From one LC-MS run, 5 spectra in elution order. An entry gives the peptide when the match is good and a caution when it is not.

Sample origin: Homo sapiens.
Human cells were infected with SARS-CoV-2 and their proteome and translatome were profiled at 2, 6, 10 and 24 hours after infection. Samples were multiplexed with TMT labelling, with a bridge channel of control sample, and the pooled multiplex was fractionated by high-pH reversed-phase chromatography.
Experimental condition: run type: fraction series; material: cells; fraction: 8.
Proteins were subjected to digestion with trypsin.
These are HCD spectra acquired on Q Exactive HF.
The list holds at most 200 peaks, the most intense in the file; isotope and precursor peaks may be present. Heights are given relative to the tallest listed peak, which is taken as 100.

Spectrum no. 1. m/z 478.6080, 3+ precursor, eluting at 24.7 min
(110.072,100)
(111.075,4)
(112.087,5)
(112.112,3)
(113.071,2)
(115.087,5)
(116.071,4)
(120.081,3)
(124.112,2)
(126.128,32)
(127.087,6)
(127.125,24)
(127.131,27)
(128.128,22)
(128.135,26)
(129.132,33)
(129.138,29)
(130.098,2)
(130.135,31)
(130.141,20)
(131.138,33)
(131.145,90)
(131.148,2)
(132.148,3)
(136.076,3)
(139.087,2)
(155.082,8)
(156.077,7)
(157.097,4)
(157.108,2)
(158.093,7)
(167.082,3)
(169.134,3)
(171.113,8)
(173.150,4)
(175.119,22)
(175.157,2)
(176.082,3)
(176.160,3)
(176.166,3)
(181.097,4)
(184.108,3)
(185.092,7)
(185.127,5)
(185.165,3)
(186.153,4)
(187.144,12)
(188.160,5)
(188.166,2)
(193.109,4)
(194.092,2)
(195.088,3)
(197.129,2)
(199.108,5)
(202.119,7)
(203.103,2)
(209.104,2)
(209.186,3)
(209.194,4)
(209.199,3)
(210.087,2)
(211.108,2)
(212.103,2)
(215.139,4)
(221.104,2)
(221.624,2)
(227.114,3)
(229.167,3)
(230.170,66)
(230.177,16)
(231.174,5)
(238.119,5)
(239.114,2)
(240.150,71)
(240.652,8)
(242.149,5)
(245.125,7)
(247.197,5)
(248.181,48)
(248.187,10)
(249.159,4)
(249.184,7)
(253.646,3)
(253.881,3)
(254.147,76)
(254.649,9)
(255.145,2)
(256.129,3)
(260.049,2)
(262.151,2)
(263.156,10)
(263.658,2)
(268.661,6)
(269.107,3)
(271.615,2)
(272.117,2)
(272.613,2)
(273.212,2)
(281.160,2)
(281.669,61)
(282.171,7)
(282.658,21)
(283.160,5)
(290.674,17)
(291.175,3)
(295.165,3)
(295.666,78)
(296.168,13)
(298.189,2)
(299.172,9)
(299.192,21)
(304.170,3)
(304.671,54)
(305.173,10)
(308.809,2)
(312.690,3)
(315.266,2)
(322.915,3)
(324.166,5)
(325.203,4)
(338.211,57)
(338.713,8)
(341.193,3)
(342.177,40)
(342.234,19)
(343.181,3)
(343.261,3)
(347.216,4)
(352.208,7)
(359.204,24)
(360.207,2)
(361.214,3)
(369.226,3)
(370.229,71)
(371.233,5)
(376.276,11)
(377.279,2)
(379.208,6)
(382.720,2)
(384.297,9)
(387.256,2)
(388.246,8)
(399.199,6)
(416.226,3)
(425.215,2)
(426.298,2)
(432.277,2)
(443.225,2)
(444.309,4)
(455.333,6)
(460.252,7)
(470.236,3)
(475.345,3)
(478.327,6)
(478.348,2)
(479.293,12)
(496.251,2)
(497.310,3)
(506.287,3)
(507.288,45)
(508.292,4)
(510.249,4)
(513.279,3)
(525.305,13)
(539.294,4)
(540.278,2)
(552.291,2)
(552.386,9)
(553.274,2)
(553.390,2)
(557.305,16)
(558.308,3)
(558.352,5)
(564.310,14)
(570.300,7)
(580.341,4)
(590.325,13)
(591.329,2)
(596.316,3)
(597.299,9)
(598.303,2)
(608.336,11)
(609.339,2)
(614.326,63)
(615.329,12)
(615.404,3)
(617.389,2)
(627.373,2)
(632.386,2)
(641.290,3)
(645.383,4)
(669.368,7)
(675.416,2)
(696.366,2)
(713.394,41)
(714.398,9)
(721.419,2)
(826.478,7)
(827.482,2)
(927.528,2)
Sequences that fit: not identified
Observed mass: 1432.802 Da

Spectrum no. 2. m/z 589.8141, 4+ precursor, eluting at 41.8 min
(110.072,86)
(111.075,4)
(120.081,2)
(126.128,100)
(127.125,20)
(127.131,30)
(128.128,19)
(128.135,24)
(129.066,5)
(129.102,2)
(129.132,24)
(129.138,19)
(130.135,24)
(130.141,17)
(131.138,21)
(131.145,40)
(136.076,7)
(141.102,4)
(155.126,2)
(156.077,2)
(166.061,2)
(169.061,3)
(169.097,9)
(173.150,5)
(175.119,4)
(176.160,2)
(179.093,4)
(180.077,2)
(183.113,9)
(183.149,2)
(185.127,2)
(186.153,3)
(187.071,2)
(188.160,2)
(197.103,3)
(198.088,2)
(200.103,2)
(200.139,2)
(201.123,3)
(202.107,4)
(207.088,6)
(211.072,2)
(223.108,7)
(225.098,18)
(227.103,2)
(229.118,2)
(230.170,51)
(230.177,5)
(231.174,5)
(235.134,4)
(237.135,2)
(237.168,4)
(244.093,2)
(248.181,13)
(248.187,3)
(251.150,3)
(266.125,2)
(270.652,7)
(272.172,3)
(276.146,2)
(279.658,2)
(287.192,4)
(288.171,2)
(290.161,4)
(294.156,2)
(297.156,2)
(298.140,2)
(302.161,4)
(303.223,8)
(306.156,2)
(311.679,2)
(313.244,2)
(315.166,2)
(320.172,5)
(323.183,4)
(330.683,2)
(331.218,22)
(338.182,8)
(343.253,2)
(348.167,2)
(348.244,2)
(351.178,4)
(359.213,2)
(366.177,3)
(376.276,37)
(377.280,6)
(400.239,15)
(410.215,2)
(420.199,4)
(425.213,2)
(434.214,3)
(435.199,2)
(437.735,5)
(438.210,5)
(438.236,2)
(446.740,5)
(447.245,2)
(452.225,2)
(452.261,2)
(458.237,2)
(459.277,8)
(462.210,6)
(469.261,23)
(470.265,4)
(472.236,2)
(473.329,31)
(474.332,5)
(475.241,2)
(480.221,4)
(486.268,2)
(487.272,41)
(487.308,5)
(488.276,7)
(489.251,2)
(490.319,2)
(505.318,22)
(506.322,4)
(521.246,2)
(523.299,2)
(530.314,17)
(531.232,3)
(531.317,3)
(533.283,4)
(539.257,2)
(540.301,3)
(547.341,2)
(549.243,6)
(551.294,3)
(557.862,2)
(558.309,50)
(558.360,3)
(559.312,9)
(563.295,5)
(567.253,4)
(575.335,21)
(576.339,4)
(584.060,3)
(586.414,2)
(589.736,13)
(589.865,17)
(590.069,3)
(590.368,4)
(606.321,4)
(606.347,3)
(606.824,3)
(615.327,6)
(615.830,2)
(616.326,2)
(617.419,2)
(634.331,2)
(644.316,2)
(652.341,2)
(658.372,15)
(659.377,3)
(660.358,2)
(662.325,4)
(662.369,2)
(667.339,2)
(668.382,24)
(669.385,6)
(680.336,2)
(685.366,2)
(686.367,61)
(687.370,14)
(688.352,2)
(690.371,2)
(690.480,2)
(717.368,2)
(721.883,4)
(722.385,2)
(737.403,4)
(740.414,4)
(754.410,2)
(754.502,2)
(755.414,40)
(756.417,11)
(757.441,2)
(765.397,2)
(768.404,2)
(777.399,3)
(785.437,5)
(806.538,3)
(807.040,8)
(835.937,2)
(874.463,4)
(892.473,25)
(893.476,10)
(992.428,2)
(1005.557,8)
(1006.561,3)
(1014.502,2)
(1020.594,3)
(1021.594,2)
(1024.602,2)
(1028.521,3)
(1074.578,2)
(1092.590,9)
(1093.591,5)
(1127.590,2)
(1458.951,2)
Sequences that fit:
#1 [TMT6plex]-TS[Dehydrated]SAQVEGGVHSLHSYEK[TMT6plex] - 55%
#2 [TMT6plex]-TSS[Dehydrated]AQVEGGVHSLHSYEK[TMT6plex] - 35%
These differ only in where the modification sits.
Protein: Inosine-5'-monophosphate dehydrogenase 2 (IMPDH2, P12268); Observed mass: 2355.227 Da
Annotated peaks (best match): y1 at 376.276 | y2 at 505.318 | y3 at 668.382 | y4 at 755.414 | y5 at 892.473 | y5++ at 446.740 | y6 at 1005.557 | y7 at 1092.590 | y8++ at 615.327 | y11++ at 721.883 | y13++ at 835.937 | b1 at 331.218 | b2 at 400.239 | b3 at 487.272 | b4 at 558.309 | b5 at 686.367 | b6 at 785.437 | b9 at 1028.521 | b10 at 1127.590 | y2-H2O at 487.308 | y4-H2O at 737.403 | y5-H2O at 874.463 | y5-H2O++ at 437.735 | y7-H2O at 1074.578 | y8-H2O++ at 606.321 | y12-H2O++ at 777.399 | b3-H2O at 469.261 | b4-H2O at 540.301 | b6-NH3 at 768.404 | b12-H2O++ at 667.339 | a1 at 303.223 | a3 at 459.277 | a4 at 530.314 | a5 at 658.372 | a6 at 757.441 | int EG-H2O at 169.061 | int SL-H2O at 183.113 | int EG at 187.071 | int HS-CO at 197.103 | int AQ at 200.103 | int SL at 201.123 | int HS-H2O at 207.088 | int HS at 225.098 | int VE at 229.118 | int VH at 237.135 | int EGG at 244.093 | int LH at 251.150 | int GVH at 294.156 | int HSL-H2O at 320.172 | int HSL at 338.182 | int GGVH at 351.178 | int SLHS at 425.213 | int HSLH at 475.241 | imm H at 110.072 | imm Y at 136.076 | intact tag at 230.170 | tag reporter at 126.128 | tag reporter at 127.125 | tag reporter at 127.131 | tag reporter at 128.128 | tag reporter at 128.135 | tag reporter at 129.132 | tag reporter at 129.138 | tag reporter at 130.135 | tag reporter at 130.141 | tag reporter at 131.138 | tag reporter at 131.145 | imm H M+1 at 111.075 | intact tag M+1 at 231.174 | y1 M+1 at 377.280 | y5-H2O++ M+1 at 438.236 | y5++ M+1 at 447.245 | b3-H2O M+1 at 470.265 | b3 M+1 at 488.276 | y2 M+1 at 506.322 | a4 M+1 at 531.317 | b4 M+1 at 559.312 | y8-H2O++ M+1 at 606.824 | y8++ M+1 at 615.830 | a5 M+1 at 659.377 | y3 M+1 at 669.385 | b5 M+1 at 687.370 | y11++ M+1 at 722.385 | y4 M+1 at 756.417 | y5 M+1 at 893.476 | y6 M+1 at 1006.561 | y7 M+1 at 1093.591

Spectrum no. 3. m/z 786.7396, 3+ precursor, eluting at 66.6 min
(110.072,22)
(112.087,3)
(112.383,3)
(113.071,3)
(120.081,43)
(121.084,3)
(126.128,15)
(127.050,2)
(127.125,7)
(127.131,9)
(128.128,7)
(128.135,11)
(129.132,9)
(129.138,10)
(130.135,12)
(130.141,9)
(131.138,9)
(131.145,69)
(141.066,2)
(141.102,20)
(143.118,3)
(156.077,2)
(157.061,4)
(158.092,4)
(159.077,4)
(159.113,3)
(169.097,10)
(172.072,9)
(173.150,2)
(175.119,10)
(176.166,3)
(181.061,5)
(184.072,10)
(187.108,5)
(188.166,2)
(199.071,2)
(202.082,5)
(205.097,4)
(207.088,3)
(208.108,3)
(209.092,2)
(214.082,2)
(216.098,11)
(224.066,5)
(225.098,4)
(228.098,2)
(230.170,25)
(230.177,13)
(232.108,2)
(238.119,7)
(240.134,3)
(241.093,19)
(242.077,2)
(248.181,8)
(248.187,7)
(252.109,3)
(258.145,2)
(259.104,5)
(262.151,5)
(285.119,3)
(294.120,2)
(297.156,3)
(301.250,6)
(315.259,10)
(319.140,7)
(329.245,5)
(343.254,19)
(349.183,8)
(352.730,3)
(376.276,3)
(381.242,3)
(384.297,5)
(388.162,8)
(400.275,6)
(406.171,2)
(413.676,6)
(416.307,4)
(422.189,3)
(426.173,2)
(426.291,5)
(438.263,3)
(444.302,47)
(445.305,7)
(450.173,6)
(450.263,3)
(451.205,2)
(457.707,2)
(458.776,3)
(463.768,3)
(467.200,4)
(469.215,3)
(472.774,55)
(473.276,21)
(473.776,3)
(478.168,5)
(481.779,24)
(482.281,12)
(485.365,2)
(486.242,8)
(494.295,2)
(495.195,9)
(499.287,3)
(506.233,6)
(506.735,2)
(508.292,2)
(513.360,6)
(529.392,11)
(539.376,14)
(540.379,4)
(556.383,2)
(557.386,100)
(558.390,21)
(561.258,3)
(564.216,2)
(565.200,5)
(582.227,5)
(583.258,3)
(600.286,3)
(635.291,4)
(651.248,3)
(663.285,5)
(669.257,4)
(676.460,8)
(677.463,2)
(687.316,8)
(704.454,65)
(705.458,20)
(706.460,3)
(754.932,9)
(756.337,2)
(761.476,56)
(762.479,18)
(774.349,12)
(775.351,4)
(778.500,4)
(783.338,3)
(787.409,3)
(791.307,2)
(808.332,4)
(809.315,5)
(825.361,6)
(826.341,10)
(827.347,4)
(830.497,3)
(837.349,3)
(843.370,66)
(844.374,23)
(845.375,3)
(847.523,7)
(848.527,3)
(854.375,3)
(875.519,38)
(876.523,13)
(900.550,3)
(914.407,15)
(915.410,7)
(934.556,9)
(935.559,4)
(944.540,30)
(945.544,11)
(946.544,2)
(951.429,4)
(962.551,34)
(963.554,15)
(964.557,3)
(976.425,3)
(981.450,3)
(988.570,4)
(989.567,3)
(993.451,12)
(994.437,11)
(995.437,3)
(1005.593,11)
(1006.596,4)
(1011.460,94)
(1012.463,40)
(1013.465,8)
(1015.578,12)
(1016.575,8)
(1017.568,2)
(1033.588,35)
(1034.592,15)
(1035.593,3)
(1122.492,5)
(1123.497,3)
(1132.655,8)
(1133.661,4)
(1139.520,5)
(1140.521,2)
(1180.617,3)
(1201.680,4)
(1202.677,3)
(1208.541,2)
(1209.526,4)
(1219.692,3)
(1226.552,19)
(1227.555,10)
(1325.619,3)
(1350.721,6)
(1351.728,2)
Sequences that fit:
#1 [TMT6plex]-LTIFGNSAVSQPAS[Dehydrated]SSNHSSR - 85%
Modified residues: a TMT 6/10/11-plex tag on the N-terminus and dehydration on S14; Formula: C97[13C]4H161N30[15N]O34; Theoretical neutral mass: 2357.1927 Da; Precursor mass error: +1.8 ppm; Protein: E3 ubiquitin-protein ligase NEDD4 (NEDD4, P46934); Observed mass: 2357.197 Da
Annotated peaks: y1 at 175.119 | y2 at 262.151 | y3 at 349.183 | y4 at 486.242 | y5 at 600.286 | y6 at 687.316 | y7 at 774.349 | y8 at 843.370 | y8++ at 422.189 | y9 at 914.407 | y9++ at 457.707 | y10 at 1011.460 | y10++ at 506.233 | y11 at 1139.520 | y12 at 1226.552 | y13 at 1325.619 | b1 at 343.254 | b2 at 444.302 | b3 at 557.386 | b4 at 704.454 | b5 at 761.476 | b6 at 875.519 | b7 at 962.551 | b8 at 1033.588 | b9 at 1132.655 | b10 at 1219.692 | y1-NH3 at 158.092 | y4-NH3 at 469.215 | y5-NH3 at 583.258 | y7-H2O at 756.337 | y8-H2O at 825.361 | y8-NH3 at 826.341 | y8-NH3++ at 413.676 | y10-H2O at 993.451 | y10-NH3 at 994.437 | y11-NH3 at 1122.492 | y11-H2O++ at 561.258 | y12-H2O at 1208.541 | y12-NH3 at 1209.526 | b2-H2O at 426.291 | b3-H2O at 539.376 | b7-H2O at 944.540 | b8-H2O at 1015.578 | b10-H2O at 1201.680 | a1 at 315.259 | a2 at 416.307 | a3 at 529.392 | a4 at 676.460 | a6 at 847.523 | a7 at 934.556 | a8 at 1005.593 | int AS[Dehydrated]-CO at 113.071 | int AS[Dehydrated] at 141.066 | int PA-CO at 141.102 | int S[Dehydrated]S at 157.061 | int SA at 159.077 | int VS-CO at 159.113 | int PA at 169.097 | int GN at 172.072 | int NS-H2O at 184.072 | int VS at 187.108 | int NS at 202.082 | int FG at 205.097 | int HS-H2O at 207.088 | int SQ at 216.098 | int HS at 225.098 | int AS[Dehydrated]S at 228.098 | int PAS[Dehydrated] at 238.119 | int SAV-H2O at 240.134 | int GNS-H2O at 241.093 | int NH at 252.109 | int SAV at 258.145 | int GNS at 259.104 | int QPA at 297.156 | int FGN at 319.140 | int FGNS at 406.171 | int SSNH at 426.173 | imm H at 110.072 | imm R-NH3 at 112.087 | imm F at 120.081 | intact tag at 230.170 | tag reporter at 126.128 | tag reporter at 127.125 | tag reporter at 127.131 | tag reporter at 128.128 | tag reporter at 128.135 | tag reporter at 129.132 | tag reporter at 129.138 | tag reporter at 130.135 | tag reporter at 130.141 | tag reporter at 131.138 | tag reporter at 131.145 | imm F M+1 at 121.084 | b2 M+1 at 445.305 | y10++ M+1 at 506.735 | b3-H2O M+1 at 540.379 | b3 M+1 at 558.390 | a4 M+1 at 677.463 | b4 M+1 at 705.458 | b4 M+2 at 706.460 | b5 M+1 at 762.479 | y7 M+1 at 775.351 | y8-NH3 M+1 at 827.347 | y8 M+1 at 844.374 | y8 M+2 at 845.375 | a6 M+1 at 848.527 | b6 M+1 at 876.523 | y9 M+1 at 915.410 | a7 M+1 at 935.559 | b7-H2O M+1 at 945.544 | b7-H2O M+2 at 946.544 | b7 M+1 at 963.554 | b7 M+2 at 964.557 | y10-NH3 M+1 at 995.437 | a8 M+1 at 1006.596 | y10 M+1 at 1012.463 | y10 M+2 at 1013.465 | b8-H2O M+1 at 1016.575 | b8 M+1 at 1034.592 | b8 M+2 at 1035.593 | y11-NH3 M+1 at 1123.497 | b9 M+1 at 1133.661 | y11 M+1 at 1140.521 | b10-H2O M+1 at 1202.677 | y12 M+1 at 1227.555

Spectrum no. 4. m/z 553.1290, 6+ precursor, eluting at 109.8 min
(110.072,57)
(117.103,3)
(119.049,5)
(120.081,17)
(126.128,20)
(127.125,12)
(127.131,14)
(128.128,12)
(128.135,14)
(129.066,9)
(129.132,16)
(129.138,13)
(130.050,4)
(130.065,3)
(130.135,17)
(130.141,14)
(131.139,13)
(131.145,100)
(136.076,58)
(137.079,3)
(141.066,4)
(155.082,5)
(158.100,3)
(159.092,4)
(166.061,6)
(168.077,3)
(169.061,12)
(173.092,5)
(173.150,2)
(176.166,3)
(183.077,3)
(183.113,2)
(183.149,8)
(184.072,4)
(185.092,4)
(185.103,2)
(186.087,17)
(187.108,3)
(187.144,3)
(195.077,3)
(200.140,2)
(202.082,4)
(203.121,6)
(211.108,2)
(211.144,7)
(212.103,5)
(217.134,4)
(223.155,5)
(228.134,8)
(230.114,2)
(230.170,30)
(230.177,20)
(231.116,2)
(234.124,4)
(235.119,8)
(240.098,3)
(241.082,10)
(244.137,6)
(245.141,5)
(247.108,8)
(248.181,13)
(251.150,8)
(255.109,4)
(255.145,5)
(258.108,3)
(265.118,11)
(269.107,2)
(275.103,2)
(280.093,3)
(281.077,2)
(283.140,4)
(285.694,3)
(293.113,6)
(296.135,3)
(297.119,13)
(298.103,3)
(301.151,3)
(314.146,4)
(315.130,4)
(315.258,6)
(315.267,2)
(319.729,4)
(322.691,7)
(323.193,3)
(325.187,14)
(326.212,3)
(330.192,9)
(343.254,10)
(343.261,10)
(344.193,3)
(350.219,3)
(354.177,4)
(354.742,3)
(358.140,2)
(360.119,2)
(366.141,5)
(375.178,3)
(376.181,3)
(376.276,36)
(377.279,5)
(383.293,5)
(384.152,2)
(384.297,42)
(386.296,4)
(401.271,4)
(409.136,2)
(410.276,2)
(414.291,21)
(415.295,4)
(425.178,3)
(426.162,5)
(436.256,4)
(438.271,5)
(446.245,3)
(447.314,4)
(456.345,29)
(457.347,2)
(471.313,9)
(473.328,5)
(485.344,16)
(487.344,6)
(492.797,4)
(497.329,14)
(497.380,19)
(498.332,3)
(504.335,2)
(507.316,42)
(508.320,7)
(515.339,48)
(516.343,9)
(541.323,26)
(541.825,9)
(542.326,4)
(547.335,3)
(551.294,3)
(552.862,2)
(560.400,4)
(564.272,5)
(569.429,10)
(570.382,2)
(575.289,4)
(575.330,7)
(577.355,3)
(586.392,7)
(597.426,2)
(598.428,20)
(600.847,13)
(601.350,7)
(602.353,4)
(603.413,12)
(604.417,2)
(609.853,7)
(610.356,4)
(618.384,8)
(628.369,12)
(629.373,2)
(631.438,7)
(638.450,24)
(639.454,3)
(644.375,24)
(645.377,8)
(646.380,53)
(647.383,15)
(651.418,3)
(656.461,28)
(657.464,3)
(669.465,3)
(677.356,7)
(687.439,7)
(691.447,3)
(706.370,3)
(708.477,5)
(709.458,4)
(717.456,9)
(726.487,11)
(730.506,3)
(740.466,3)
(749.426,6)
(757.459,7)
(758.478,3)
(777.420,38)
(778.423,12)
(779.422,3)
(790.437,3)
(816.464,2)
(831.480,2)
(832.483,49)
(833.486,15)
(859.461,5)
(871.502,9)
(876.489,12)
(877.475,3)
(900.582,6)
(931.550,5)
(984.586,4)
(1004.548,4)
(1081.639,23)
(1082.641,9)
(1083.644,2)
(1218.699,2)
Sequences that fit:
#1 [TMT6plex]-LATMMVQGQEYEAGGSVIHPLNLHMK[TMT6plex] selected as M+1 - 99%
Modified residues: a TMT 6/10/11-plex tag on the N-terminus and a TMT 6/10/11-plex tag on K26; Formula: C140[13C]8H240N36[15N]2O41S3; Theoretical neutral mass: 3311.7234 Da; Protein: Prenylcysteine oxidase 1 (PCYOX1, Q9UHG3); Observed mass: 3312.730 Da (M+1 peak)
Annotated peaks: y1 at 376.276 | y2 at 507.316 | y3 at 644.375 | y3++ at 322.691 | y4 at 757.459 | y5 at 871.502 | y5++ at 436.256 | y6 at 984.586 | y6++ at 492.797 | y7 at 1081.639 | y7++ at 541.323 | y8 at 1218.699 | y8++ at 609.853 | y13++ at 816.464 | b1 at 343.254 | b2 at 414.291 | b3 at 515.339 | b4 at 646.380 | b5 at 777.420 | b6 at 876.489 | b7 at 1004.548 | b3-H2O at 497.329 | b4-H2O at 628.369 | a1 at 315.258 | a2 at 386.296 | a3 at 487.344 | a4 at 618.384 | a5 at 749.426 | int AG at 129.066 | int AT-H2O at 155.082 | int AT at 173.092 | int PL-CO at 183.149 | int GGS-H2O at 184.072 | int QG at 186.087 | int SV at 187.108 | int VQ-CO at 200.140 | int GGS at 202.082 | int MV-CO at 203.121 | int PL at 211.144 | int IH-CO at 223.155 | int VQ at 228.134 | int QE-CO at 230.114 | int MV at 231.116 | int HP at 235.119 | int QE-H2O at 240.098 | int IH at 251.150 | int QE at 258.108 | int EY-CO at 265.118 | int HM at 269.107 | int EY-H2O at 275.103 | int EY at 293.113 | int GQE-H2O at 297.119 | int GGSV at 301.151 | int QGQ at 314.146 | int GQE at 315.130 | int PLN at 325.187 | int VIH at 350.219 | int PLNL at 438.271 | int PLNLH at 575.330 | int PLNLHM at 706.370 | imm H at 110.072 | imm Y at 136.076 | intact tag at 230.170 | tag reporter at 126.128 | tag reporter at 127.125 | tag reporter at 127.131 | tag reporter at 128.128 | tag reporter at 128.135 | tag reporter at 129.132 | tag reporter at 129.138 | tag reporter at 130.135 | tag reporter at 130.141 | tag reporter at 131.139 | tag reporter at 131.145 | imm Y M+1 at 137.079 | y3++ M+1 at 323.193 | y1 M+1 at 377.279 | b2 M+1 at 415.295 | b3-H2O M+1 at 498.332 | y2 M+1 at 508.320 | b3 M+1 at 516.343 | y7++ M+1 at 541.825 | y7++ M+2 at 542.326 | y8++ M+1 at 610.356 | b4-H2O M+1 at 629.373 | y3 M+1 at 645.377 | b4 M+1 at 647.383 | b5 M+1 at 778.423 | b5 M+2 at 779.422 | y7 M+1 at 1082.641 | y7 M+2 at 1083.644

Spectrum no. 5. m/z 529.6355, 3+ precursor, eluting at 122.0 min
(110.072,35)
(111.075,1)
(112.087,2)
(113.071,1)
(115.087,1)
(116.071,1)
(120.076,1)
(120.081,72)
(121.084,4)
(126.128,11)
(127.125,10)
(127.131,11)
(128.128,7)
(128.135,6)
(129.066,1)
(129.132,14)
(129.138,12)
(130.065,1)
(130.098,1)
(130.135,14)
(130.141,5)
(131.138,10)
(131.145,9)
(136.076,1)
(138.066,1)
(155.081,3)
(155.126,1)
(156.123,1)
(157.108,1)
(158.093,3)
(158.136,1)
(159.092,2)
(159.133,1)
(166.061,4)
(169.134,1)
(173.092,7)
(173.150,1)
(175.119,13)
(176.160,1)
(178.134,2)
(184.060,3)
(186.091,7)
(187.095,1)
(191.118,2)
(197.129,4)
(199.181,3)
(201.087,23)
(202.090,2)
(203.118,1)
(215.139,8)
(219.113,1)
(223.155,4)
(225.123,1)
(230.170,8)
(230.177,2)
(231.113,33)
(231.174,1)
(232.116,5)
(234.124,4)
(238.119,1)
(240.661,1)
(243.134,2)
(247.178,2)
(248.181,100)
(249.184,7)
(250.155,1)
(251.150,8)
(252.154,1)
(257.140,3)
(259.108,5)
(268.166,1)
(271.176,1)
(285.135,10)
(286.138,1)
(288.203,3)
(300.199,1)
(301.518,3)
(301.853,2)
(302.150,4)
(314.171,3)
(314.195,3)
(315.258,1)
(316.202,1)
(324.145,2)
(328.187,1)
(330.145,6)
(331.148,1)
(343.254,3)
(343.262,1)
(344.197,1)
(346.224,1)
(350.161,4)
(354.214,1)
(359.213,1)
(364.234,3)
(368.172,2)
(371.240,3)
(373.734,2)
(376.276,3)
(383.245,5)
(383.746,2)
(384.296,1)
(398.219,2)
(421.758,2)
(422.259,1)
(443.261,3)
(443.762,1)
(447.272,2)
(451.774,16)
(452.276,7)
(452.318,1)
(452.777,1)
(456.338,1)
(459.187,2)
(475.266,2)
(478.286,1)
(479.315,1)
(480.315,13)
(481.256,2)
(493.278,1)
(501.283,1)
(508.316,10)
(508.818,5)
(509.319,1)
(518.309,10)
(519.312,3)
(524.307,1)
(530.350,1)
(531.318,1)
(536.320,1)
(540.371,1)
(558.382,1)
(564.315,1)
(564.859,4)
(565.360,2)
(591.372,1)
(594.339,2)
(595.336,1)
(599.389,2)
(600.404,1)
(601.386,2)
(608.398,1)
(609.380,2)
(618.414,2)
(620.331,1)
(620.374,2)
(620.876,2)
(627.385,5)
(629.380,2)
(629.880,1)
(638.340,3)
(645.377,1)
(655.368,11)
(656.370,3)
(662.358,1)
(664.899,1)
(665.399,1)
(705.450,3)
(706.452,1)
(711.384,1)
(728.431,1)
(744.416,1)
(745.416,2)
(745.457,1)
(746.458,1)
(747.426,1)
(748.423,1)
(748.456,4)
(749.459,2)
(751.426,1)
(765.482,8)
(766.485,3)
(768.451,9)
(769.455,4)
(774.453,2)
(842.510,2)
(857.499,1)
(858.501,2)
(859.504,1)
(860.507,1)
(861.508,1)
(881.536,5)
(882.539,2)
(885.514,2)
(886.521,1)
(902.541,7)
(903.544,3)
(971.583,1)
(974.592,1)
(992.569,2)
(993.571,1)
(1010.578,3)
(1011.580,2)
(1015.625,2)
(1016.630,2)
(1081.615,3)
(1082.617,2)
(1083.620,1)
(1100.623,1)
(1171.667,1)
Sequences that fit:
#1 [TMT6plex]-EFAEILHFT[Dehydrated]LR - 90%
Modified residues: a TMT 6/10/11-plex tag on the N-terminus and dehydration on T9; Formula: C73[13C]4H116N17[15N]O18; Theoretical neutral mass: 1585.8820 Da; Precursor mass error: +1.7 ppm; Protein: CYFIP-related Rac1 interactor A (CYRIA, Q9H0Q0); Observed mass: 1585.885 Da
Annotated peaks: y1 at 175.119 | y2 at 288.203 | y3 at 371.240 | y4 at 518.309 | y5 at 655.368 | y5++ at 328.187 | y6 at 768.451 | y7 at 881.536 | y8 at 1010.578 | y9 at 1081.615 | b1 at 359.213 | y1-H2O at 157.108 | y1-NH3 at 158.093 | y2-NH3 at 271.176 | y3-NH3 at 354.214 | y4-NH3 at 501.283 | y5-NH3 at 638.340 | y6-NH3 at 751.426 | y8-H2O at 992.569 | a2 at 478.286 | int AEI at 314.171 | int FT[Dehydrated]L at 344.197 | int HFT[Dehydrated]-H2O at 350.161 | int ILH at 364.234 | int HFT[Dehydrated] at 368.172 | int LHF at 398.219 | int LHFT[Dehydrated] at 481.256 | int EILH at 493.278 | imm H at 110.072 | imm R-NH3 at 112.087 | imm F at 120.081 | intact tag at 230.170 | tag reporter at 126.128 | tag reporter at 127.125 | tag reporter at 127.131 | tag reporter at 128.128 | tag reporter at 128.135 | tag reporter at 129.132 | tag reporter at 129.138 | tag reporter at 130.135 | tag reporter at 130.141 | tag reporter at 131.138 | tag reporter at 131.145 | imm H M+1 at 111.075 | imm F M+1 at 121.084 | intact tag M+1 at 231.174 | y4 M+1 at 519.312 | y5 M+1 at 656.370 | y6 M+1 at 769.455 | y7 M+1 at 882.539 | y8-H2O M+1 at 993.571 | y8 M+1 at 1011.580 | y9 M+1 at 1082.617 | y9 M+2 at 1083.620